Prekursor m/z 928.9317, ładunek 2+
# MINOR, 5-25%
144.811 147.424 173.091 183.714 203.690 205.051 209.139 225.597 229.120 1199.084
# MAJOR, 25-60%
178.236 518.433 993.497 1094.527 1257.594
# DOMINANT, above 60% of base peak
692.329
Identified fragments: y6 = 692.329 | y9 = 993.497 | y10 = 1094.527 | y11 = 1257.594 | b2 = 229.120
Possible identities:
1. LDANGEYTLSTPN[Deamidated]GEFK - moderate, 80%
Neutral mass: 1855.849 Da

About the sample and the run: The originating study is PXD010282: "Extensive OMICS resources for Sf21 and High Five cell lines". Species listed for the study: Spodoptera frugiperda and Trichoplusia ni. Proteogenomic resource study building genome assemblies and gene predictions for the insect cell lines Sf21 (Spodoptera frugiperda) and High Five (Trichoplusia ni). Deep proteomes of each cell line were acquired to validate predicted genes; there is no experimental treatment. Conditions of this sample: strain: High Five; material: cells; extract: tryptic peptides, high pH reversed-phase prefractionated; method: MaxQuant Andromeda peak list, HCD FTMS. Peptides were produced with trypsin as the protease. Charge deconvolution was applied to those fragments whose charge was readable.